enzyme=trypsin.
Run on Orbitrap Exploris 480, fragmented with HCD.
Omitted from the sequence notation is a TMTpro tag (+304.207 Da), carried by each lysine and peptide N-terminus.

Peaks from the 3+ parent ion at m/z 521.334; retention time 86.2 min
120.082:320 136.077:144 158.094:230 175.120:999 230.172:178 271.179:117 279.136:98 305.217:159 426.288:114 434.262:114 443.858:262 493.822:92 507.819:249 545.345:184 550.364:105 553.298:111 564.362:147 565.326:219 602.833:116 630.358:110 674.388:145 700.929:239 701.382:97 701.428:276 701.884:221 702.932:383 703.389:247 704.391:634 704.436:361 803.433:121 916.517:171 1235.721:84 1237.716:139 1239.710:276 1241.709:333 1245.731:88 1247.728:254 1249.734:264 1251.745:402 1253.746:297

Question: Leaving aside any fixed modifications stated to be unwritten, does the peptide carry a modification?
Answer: No, there is none to report.

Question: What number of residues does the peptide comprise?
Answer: The peptide has 7 residues.

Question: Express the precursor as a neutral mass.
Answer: Taking the proton mass 1.00728 off the m/z and then multiplying by 3 gives 1560.980 Da.

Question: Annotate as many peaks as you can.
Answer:
175.120 → y1+ +R
426.288 → b2++ +KN
507.819 → b3++ +Y
564.362 → b4++ +I
158.094 → y1-NH3+
271.179 → y2-NH3+
120.082 → Imm-F
136.077 → Imm-Y
305.217 → whole tag

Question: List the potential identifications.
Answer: KNYIFLR - highly likely, 95%